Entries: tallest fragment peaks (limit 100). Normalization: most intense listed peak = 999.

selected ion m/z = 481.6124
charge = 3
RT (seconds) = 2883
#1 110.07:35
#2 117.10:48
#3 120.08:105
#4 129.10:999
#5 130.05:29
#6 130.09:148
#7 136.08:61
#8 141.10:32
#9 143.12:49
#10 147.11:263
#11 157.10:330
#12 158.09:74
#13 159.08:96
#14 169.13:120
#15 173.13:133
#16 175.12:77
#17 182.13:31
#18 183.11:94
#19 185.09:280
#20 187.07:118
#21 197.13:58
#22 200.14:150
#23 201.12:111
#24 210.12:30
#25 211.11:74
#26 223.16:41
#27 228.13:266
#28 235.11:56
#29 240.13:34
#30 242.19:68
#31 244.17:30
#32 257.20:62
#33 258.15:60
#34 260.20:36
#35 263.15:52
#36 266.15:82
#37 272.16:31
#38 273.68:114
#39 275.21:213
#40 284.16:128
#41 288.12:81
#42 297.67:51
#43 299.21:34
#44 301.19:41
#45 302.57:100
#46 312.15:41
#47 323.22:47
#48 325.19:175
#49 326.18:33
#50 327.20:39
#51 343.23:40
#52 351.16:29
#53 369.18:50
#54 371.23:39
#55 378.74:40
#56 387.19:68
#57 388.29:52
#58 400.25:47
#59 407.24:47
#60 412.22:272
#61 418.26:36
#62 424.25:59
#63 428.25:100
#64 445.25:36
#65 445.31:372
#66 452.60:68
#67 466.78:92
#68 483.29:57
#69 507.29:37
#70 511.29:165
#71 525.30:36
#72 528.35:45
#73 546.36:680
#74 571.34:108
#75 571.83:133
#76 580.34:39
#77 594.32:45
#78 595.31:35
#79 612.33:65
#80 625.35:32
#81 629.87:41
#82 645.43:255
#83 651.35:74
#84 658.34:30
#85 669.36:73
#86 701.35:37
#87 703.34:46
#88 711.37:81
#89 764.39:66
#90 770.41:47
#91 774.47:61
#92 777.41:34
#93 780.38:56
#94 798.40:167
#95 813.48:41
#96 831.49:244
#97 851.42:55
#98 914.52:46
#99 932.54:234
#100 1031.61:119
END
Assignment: SPVQVTGEVTGLKK (confidence 95%)
PTMs: none
Molecular formula: C63H111N17O21
Precursor error: +0.9 ppm
Intensity explained: 80%
Bond coverage: 13 of 13
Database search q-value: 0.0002
From protein: Superoxide dismutase [Cu-Zn] (A0A076G467)
Protein's organism: Tenebrio molitor
Order not shown by the fragments: none
Peak annotations: 129.10 y1-H2O | 130.09 y1-NH3 | 147.11 y1 | 157.10 a2 | 159.08 internal TG | 169.13 internal PV-CO | 173.13 internal VT-CO | 183.11 internal VT-H2O | 185.09 b2 | 187.07 internal GE | 197.13 internal PV | 200.14 internal VQ-CO | 201.12 internal VT | 223.16 y4++ | 228.13 internal VQ | 240.13 internal VTG-H2O | 242.19 internal LK | 257.20 y2-H2O | 258.15 internal VTG | 266.15 b3-H2O | 272.16 internal TGL | 273.68 y5++ | 275.21 y2 | 284.16 b3 | 288.12 internal TGE | 299.21 internal GLK | 323.22 y6++ | 325.19 internal PVQ | 327.20 internal VQV | 371.23 internal VTGL | 378.74 y7-H2O++ | 387.19 internal VTGE | 388.29 y3 | 400.25 internal TGLK | 407.24 y8-H2O++ | 412.22 b4 | 424.25 internal PVQV | 428.25 internal VQVT | 445.31 y4 | 452.60 y13+++ | 466.78 y9++ | 483.29 a5 | 511.29 b5 | 525.30 internal PVQVT | 528.35 y5-H2O | 546.36 y5 | 580.34 y11++ | 594.32 b6-H2O | 595.31 b6-NH3 | 612.33 b6 | 629.87 y12++ | 645.43 y6 | 651.35 b7-H2O | 669.36 b7 | 770.41 a8 | 774.47 y7 | 798.40 b8 | 813.48 y8-H2O | 831.49 y8 | 932.54 y9 | 1031.61 y10

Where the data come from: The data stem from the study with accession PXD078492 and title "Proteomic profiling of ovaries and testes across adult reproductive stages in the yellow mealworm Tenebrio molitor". The sample derives from Tenebrio molitor. The sample: material: ovary; time: 1 days post-eclosion. The protease used was trypsin. These are HCD spectra acquired on Q Exactive HF.